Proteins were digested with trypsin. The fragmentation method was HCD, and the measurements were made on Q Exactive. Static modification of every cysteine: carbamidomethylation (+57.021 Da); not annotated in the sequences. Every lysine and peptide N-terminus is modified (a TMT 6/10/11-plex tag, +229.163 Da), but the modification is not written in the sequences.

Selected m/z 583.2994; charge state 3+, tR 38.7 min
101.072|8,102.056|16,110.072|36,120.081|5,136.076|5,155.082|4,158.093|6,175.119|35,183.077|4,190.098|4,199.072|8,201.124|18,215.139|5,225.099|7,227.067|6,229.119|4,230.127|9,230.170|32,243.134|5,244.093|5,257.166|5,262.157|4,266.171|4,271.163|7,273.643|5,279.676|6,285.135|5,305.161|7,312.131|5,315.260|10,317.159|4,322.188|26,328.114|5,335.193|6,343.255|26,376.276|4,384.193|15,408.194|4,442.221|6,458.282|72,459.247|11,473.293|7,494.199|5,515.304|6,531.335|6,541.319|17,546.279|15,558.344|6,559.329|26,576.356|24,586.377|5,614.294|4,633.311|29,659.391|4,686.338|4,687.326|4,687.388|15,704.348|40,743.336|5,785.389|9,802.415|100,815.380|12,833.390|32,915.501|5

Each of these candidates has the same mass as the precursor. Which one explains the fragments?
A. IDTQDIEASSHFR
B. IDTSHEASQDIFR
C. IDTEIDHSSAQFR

Candidate A. Ion matches (b and y): 16 for A, 5 for B and 5 for C.

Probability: 0.99
Identified fragments: 175.119 y1; 322.188 y2; 459.247 y3; 230.127 y3^2+; 546.279 y4; 273.643 y4^2+; 633.311 y5; 317.159 y5^2+; 704.348 y6; 833.390 y7; 343.255 b1; 458.282 b2; 559.329 b3; 687.388 b4; 802.415 b5; 915.501 b6; 158.093 y1-17; 305.161 y2-17; 442.221 y3-17; 686.338 y6-18; 687.326 y6-17; 815.380 y7-18; 408.194 y7-18^2+; 541.319 b3-18; 785.389 b5-17; 315.260 a1; 531.335 a3; 659.391 a4; 201.124 internal DI-28; 215.139 internal IE-28; 225.099 internal SH; 229.119 internal DI; 243.134 internal IE; 244.093 internal QD; 285.135 internal HF; 312.131 internal SSH; 101.072 immonium Q; 102.056 immonium E; 110.072 immonium H; 120.081 immonium F; 230.170 whole tag